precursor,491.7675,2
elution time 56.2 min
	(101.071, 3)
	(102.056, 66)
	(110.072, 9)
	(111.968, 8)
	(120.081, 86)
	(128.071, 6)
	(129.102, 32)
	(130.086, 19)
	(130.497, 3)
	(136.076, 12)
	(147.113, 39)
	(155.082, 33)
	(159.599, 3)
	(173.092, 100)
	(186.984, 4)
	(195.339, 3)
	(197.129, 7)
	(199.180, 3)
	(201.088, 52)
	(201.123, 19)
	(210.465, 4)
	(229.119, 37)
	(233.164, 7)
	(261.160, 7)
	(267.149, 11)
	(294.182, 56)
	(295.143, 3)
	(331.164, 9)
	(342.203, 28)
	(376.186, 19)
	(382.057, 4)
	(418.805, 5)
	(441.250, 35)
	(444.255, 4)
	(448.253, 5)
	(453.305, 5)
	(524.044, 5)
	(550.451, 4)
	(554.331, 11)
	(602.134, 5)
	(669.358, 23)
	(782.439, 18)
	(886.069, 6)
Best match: AEIDLFFK
Chance of being right: 0.99
PTMs: none; Chemical formula: C48H71N9O13; Calculated mass: 981.5171 Da; Error: +3.4 ppm; Explained intensity: 82%; Measured neutral mass: 981.520 Da
Peak assignments: {"y_1": 147.113, "y_2": 294.182, "y_3": 441.250, "y_4": 554.331, "y_5": 669.358, "y_6": 782.439, "b_2": 201.088, "y_1-H2O": 129.102, "y_1-NH3": 130.086, "a_2": 173.092, "internal ID-CO": 201.123, "internal ID": 229.119, "internal LF-CO": 233.164, "internal LF": 261.160, "internal FF-CO": 267.149, "internal FF": 295.143, "internal IDL": 342.203, "internal DLF": 376.186, "E immonium": 102.056, "F immonium": 120.081}

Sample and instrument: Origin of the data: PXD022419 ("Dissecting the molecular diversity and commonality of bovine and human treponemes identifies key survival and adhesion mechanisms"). Experimental condition: organism: Treponema pedis; material: cell pellet. The proteins were cleaved with trypsin. Data were collected on Q Exactive.